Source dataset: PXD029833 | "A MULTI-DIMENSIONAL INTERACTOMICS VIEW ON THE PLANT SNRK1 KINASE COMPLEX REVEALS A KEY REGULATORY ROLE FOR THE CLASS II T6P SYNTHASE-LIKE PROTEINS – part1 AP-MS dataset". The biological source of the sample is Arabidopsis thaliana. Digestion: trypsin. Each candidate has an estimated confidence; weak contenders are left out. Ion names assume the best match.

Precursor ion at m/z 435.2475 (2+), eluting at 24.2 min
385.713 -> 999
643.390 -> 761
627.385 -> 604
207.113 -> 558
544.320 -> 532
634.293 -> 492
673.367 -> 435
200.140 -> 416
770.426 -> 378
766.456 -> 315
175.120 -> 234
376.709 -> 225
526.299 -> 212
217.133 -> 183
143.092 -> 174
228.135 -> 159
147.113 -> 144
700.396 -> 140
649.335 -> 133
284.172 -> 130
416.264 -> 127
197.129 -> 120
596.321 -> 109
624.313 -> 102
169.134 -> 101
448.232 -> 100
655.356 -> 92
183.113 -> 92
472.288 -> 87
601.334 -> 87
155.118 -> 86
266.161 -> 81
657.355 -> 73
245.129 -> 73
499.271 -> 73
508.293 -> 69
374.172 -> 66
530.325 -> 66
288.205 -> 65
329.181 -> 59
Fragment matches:
147.113 → y1
284.172 → y2
526.299 → y4
673.367 → y5
770.426 → y6
385.713 → y6 2+
197.129 → b2
266.161 → y2-H2O
508.293 → y4-H2O
655.356 → y5-H2O
376.709 → y6-H2O 2+
169.134 → a2
374.172 → internal PFE
624.313 → internal PFELH
Likeliest peptide: VPFELHK - very strong, 99%
Formula: C42H64N10O10 | Error: -0.3 ppm | Bond coverage: 5 of 6 | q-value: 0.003 | Peptide ends: one end was not made by the enzyme